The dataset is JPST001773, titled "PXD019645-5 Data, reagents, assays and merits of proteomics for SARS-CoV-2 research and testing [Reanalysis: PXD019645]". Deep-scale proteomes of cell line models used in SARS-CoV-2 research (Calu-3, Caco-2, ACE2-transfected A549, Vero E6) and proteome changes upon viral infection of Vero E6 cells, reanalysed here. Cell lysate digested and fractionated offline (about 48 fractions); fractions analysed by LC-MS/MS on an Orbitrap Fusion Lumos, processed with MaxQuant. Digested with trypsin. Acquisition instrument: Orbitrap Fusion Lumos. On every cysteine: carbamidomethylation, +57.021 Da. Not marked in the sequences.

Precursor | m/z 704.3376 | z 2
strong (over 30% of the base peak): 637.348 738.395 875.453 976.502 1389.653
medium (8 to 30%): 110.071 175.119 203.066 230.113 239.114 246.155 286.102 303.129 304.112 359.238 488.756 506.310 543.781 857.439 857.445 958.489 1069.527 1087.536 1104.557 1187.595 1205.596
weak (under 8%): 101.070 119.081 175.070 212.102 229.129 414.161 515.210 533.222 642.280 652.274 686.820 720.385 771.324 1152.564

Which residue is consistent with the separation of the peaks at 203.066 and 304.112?
The gap comes to 101.046. The residue that fits is threonine (T), residue mass 101.048.

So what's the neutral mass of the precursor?
The value is 1406.661 Da, the product of (m/z − 1.00728) and 2.

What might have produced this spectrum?
SDTQTHTMFLAR
How sure: secure

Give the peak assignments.
| m/z | ion |
|---|---|
| 101.070 | Imm-Q |
| 110.071 | Imm-H |
| 175.070 | a2 |
| 175.119 | y1 |
| 203.066 | b2 |
| 212.102 | TQ-18 internal |
| 229.129 | y2-17 |
| 230.113 | TQ internal |
| 239.114 | TH internal |
| 246.155 | y2 |
| 286.102 | b3-18 |
| 304.112 | b3 |
| 359.238 | y3 |
| 414.161 | b4-18 |
| 488.756 | y8^2 |
| 506.310 | y4 |
| 515.210 | b5-18 |
| 533.222 | b5 |
| 543.781 | y9-18^2 |
| 637.348 | y5 |
| 720.385 | y6-18 |
| 738.395 | y6 |
| 771.324 | b7 |
| 857.445 | y7-18 |
| 875.453 | y7 |
| 958.489 | y8-18 |
| 976.502 | y8 |
| 1087.536 | y9-17 |
| 1104.557 | y9 |
| 1187.595 | y10-18 |
| 1205.596 | y10 |

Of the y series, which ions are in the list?
y1, y2, y3, y4, y5, y6, y7, y8, y9 and y10.

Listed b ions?
b2, b3, b5 and b7.